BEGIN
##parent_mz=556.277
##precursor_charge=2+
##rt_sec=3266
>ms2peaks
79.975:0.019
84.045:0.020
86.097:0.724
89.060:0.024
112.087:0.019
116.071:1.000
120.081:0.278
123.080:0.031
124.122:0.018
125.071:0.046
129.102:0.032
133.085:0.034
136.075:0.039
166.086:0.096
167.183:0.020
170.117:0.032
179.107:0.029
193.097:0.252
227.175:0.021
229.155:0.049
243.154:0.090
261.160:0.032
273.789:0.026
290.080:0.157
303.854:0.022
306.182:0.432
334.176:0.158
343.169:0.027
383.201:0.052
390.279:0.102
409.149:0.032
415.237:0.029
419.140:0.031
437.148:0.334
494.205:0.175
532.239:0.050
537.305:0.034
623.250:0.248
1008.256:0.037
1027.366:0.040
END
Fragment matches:
| m/z | ion |
|---|---|
| 116.07 | y1 |
| 229.16 | y2 |
| 334.18 | b2 |
| 494.21 | b3 |
| 623.25 | b4 |
| 193.10 | a1 |
| 306.18 | a2 |
| 227.18 | int II |
| 261.16 | int FI |
| 290.08 | int C(cam)E |
| 419.14 | int C(cam)EF-H2O |
| 437.15 | int C(cam)EF |
| 84.05 | imm(E-H2O) |
| 86.10 | imm(L/I) |
| 120.08 | imm(F) |
| 136.08 | imm(Y) |
Possible peptides:
#1 (cam)-YIC(cam)EFIIP	likely, 70%
#2 something unlisted	long shot, 30%
Precursor neutral mass: 1110.539 Da

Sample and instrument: Origin (species): Mus musculus. Conditions of this sample: strain: C57BL/6; material: knee joint cartilage; health: osteoarthritis (anterior cruciate ligament transection). The peptides come from proteins digested with trypsin. Acquisition instrument: Q Exactive HF.